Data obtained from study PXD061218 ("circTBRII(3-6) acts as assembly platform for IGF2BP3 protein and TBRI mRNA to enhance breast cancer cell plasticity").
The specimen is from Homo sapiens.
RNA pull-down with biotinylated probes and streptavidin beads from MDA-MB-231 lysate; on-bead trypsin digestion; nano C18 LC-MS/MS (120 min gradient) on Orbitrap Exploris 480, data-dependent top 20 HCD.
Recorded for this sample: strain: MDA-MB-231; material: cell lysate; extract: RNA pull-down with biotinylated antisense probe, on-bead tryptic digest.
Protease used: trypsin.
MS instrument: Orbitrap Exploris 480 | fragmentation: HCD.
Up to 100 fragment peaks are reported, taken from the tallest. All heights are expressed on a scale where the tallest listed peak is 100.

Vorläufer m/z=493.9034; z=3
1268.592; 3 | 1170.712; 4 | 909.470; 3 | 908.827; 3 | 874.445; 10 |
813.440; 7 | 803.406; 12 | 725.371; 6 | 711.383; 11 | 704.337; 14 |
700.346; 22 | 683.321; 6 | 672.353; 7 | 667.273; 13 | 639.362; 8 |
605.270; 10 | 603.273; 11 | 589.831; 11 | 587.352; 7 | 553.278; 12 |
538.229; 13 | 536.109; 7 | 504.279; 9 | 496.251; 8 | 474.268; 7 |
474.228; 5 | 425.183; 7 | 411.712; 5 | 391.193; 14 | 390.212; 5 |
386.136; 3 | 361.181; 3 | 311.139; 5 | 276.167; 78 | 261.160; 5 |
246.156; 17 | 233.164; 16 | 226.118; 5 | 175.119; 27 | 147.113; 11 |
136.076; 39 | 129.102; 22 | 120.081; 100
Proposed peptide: KNFYFLEM[Oxidation]N[Deamidated]TR
Match confidence: almost certain, 99%
Calculated monoisotopic mass: 1478.6864 Da
Intensity explained: 66%
Backbone bonds with an ion: 8 of 10
From protein: Propionyl-CoA carboxylase alpha chain, mitochondrial (PCCA, P05165)
Location: 343-353
Precursor neutral mass: 1478.688 Da
Residues whose order the peaks leave open: K1-F3
Fragment ions: F immonium = 120.081; Y immonium = 136.076; y1 = 175.119; b2-17 = 226.118; internal FL-28 = 233.164; internal FL = 261.160; y2 = 276.167; internal FY = 311.139; b3 = 390.212; y3 = 391.193; internal NFY = 425.183; y4-64 = 474.228; y4 = 538.229; b4 = 553.278; y5-64 = 603.273; y5 = 667.273; a5 = 672.353; b5-17 = 683.321; b5 = 700.346